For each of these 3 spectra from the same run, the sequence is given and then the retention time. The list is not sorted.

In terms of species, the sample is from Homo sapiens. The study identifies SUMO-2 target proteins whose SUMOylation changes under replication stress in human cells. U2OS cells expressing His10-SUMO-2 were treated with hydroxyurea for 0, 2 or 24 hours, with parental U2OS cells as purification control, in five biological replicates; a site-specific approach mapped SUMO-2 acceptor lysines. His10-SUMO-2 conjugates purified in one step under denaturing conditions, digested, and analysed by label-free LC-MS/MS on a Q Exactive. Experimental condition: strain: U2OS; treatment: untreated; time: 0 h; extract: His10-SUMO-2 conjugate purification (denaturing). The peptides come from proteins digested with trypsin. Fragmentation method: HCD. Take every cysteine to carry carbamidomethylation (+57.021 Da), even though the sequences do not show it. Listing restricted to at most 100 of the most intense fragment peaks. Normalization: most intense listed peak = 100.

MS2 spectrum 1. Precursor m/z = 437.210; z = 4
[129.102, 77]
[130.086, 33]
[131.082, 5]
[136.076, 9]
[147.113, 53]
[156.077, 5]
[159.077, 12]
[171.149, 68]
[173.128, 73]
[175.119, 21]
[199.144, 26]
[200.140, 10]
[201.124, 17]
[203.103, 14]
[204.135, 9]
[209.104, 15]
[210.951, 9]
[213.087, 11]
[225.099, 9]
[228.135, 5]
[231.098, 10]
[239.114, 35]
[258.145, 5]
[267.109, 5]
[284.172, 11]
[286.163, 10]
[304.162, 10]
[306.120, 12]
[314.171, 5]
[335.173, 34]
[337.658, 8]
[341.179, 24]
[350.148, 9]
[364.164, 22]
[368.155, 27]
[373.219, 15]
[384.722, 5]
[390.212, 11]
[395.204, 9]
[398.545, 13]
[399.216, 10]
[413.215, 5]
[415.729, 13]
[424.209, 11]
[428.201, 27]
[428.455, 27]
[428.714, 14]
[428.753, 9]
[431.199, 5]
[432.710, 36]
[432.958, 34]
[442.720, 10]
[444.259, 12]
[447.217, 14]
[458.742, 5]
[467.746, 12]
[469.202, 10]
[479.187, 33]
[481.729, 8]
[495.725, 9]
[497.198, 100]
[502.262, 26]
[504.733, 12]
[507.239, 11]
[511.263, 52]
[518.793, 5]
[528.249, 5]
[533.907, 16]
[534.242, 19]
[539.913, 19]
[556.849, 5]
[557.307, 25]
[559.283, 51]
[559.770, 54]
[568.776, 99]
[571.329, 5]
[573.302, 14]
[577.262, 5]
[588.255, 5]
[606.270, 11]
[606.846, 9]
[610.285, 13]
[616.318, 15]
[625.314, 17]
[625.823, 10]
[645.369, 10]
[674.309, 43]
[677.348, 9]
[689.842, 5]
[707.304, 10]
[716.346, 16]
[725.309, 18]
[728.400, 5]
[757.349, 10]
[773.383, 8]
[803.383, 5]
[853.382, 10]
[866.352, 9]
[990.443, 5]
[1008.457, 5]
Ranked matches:
* HTEELDSHLRDEHK (secure, 99%)
Peak identities:
147.11: y1
284.17: y2
413.22: y3
528.25: y4
399.22: y6++
467.75: y7++
511.26: y8++
341.18: y8+++
568.78: y9++
625.31: y10++
689.84: y11++
239.11: b2
368.16: b3
497.20: b4
610.29: b5
725.31: b6
533.91: b13+++
129.10: y1-H2O
130.09: y1-NH3
395.20: y3-H2O
390.21: y6-H2O++
458.74: y7-H2O++
502.26: y8-H2O++
559.77: y9-H2O++
616.32: y10-H2O++
350.15: b3-H2O
479.19: b4-H2O
707.30: b6-H2O
469.20: a4
432.71: precursor-H2O++++
432.96: precursor-NH3++++
203.10: internal-TE-CO
213.09: internal-TE-H2O
225.10: internal-SH
231.10: internal-TE
267.11: internal-EH
534.24: b13+++ isotope
Recorded at 12.5 min

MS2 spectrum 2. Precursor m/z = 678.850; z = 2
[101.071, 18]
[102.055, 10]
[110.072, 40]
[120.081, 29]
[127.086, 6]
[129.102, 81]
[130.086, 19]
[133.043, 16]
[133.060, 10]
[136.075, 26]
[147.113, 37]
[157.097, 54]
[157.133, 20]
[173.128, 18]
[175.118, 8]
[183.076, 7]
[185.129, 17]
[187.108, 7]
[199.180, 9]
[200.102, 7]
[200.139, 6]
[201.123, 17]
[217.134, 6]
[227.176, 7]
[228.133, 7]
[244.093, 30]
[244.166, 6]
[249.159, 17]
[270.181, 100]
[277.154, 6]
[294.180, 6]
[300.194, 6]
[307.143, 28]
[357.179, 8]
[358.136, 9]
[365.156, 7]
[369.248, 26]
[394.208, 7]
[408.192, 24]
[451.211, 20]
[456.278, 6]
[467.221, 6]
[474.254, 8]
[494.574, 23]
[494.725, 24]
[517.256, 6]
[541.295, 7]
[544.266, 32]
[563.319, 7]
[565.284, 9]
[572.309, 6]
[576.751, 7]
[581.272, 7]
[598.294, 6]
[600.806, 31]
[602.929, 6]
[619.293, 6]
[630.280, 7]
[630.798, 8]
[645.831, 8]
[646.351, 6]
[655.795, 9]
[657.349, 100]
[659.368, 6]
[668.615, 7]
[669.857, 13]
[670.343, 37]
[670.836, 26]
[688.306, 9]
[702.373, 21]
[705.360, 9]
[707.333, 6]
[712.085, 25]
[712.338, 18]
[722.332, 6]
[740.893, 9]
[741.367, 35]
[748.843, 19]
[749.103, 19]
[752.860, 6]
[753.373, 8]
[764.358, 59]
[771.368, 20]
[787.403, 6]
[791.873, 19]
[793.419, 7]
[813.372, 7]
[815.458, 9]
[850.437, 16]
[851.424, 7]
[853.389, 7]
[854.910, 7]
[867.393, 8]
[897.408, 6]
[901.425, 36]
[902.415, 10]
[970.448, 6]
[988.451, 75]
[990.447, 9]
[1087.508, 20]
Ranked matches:
* [Carbamyl]-LLVSHGAEVTCK (secure, 99%)
Peak identities:
147.11: y1
307.14: y2
408.19: y3
707.33: y6
764.36: y7
901.43: y8
451.21: y8++
988.45: y9
494.73: y9++
1087.51: y10
544.27: y10++
600.81: y11++
157.10: b1
270.18: b2
369.25: b3
456.28: b4
850.44: b8
130.09: y1-NH3
970.45: y9-H2O
129.10: a1
669.86: precursor-H2O++
670.34: precursor-NH3++
173.13: internal-VT-CO
187.11: internal-VS
201.12: internal-VT
300.19: internal-LVS
357.18: internal-GAEV
102.06: immonium E
110.07: immonium H
133.04: immonium C(cam)
Recorded at 56.3 min

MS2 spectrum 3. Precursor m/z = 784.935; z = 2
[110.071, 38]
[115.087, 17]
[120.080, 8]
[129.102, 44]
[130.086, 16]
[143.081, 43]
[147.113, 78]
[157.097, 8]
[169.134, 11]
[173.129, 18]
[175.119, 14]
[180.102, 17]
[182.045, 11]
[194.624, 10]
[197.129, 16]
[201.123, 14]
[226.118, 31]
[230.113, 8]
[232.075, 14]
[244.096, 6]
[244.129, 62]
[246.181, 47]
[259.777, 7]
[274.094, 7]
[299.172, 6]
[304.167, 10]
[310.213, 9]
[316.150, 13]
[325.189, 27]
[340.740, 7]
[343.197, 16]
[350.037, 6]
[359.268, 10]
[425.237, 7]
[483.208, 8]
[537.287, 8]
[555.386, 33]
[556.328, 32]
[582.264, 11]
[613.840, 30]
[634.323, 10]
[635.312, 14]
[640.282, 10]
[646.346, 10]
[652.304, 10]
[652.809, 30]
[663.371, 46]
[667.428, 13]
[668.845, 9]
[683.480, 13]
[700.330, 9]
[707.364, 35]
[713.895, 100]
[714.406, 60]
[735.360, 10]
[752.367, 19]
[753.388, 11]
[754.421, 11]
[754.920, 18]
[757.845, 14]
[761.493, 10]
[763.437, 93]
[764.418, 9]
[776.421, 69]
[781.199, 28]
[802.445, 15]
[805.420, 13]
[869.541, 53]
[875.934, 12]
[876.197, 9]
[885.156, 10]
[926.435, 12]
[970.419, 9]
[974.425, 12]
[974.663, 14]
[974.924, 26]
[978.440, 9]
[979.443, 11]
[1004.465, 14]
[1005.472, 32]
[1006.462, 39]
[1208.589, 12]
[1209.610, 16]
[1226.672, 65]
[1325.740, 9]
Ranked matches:
* [Carbamyl]-VTVDNQGEKPVLVK (secure, 99%)
Peak identities:
147.11: y1
246.18: y2
359.27: y3
555.39: y5
683.48: y6
869.54: y8
556.33: y10++
1226.67: y11
613.84: y11++
1325.74: y12
663.37: y12++
713.90: y13++
143.08: b1
244.13: b2
343.20: b3
700.33: b6
129.10: y1-H2O
130.09: y1-NH3
226.12: b2-H2O
325.19: b3-H2O
115.09: a1
776.42: precursor-NH3++
169.13: internal-PV-CO
173.13: internal-TV-CO
197.13: internal-PV
201.12: internal-TV
310.21: internal-PVL
316.15: internal-TVD
Recorded at 50.9 min